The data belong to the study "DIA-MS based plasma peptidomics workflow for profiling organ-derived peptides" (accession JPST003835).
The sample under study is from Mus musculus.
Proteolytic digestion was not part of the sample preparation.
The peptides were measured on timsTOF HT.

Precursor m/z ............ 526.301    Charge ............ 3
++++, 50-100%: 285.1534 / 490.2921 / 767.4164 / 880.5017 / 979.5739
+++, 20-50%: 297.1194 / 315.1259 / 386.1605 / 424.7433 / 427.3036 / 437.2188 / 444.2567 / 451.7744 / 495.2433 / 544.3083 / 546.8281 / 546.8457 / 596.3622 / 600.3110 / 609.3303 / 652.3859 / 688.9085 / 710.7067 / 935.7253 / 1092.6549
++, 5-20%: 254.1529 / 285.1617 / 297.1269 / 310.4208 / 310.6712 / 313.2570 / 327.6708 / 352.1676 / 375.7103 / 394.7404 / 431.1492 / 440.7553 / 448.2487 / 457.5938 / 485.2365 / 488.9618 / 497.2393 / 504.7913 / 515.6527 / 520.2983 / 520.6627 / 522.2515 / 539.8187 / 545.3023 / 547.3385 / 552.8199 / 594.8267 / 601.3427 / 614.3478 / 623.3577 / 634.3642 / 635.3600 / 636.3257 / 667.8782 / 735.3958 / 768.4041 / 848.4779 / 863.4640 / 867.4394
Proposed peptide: AEGQVLVLDGRGHLL
Probability: 99%
Calculated monoisotopic mass: 1575.8733 Da; Explained intensity: 40%; Cleavages seen: 7 of 14; Protein match: Large ribosomal subunit protein uL13 (Rpl13a, P19253); Residues: 2-16; Residues whose order the peaks leave open: A1-E2, G3-Q4, G10-L15
Interpreted peaks:
  652.39 y6
  767.42 y7
  880.50 y8
  440.76 y8++
  979.57 y9
  490.29 y9++
  1092.65 y10
  546.83 y10++
  596.36 y11++
  688.91 y13++
  386.16 b4
  485.24 b5
  635.36 y6-NH3
  863.46 y8-NH3
  520.30 parent-H2O+++